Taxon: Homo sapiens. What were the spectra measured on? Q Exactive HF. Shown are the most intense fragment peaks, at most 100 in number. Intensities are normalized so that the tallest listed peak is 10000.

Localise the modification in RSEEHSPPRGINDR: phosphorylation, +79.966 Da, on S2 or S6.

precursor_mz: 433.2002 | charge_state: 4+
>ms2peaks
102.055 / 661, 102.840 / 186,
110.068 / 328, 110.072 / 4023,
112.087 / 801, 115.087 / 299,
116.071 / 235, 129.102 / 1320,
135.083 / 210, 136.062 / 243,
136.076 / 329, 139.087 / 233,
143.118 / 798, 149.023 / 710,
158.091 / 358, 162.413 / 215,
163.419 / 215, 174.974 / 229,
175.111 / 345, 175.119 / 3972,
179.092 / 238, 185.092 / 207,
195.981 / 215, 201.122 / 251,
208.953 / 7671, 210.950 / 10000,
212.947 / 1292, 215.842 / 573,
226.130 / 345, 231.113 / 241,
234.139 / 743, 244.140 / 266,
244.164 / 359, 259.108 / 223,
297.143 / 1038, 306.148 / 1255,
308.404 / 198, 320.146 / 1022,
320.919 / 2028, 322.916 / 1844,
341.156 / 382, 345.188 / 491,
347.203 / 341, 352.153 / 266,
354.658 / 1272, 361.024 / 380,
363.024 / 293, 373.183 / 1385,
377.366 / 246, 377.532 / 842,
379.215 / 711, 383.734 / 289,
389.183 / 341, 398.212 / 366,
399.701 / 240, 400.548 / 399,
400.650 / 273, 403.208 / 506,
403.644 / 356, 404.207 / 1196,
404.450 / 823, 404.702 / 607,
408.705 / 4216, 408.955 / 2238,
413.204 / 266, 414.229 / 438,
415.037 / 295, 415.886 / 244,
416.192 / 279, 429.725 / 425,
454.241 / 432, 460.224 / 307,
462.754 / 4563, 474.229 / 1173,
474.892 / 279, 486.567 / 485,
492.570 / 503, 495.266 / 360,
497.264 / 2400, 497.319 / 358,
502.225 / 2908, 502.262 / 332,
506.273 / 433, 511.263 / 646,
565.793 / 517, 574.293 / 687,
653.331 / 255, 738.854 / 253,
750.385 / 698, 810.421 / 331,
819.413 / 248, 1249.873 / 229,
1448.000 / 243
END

Checked against b5^2 at 320.146, b3 at 373.183 and b4 at 502.225: S6 fits, no fit for S2. Site assignment: S6 (RSEEHS[+79.9663]PPRGINDR).

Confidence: secure, 99%
Interpreted peaks:
- E immonium, 102.055
- H immonium, 110.072
- R-NH3 immonium, 112.087
- y1-NH3, 158.091
- y1, 175.119
- b2-H2O, 226.130
- b2, 244.140
- b5^2, 320.146
- a3, 345.188
- b6-H3PO4^2, 354.658
- b3, 373.183
- b6^2, 403.644
- parent-H3PO4^4, 408.705
- parent-H3PO4^4 isotope, 408.955
- y7^2, 414.229
- y8-NH3^2, 454.241
- y8^2, 462.754
- a4, 474.229
- y9-H3PO4^2, 497.264
- b4, 502.225
- y10-H3PO4^2, 565.793
- y5, 574.293
- int. PRGIND, 653.331
- y7-NH3, 810.421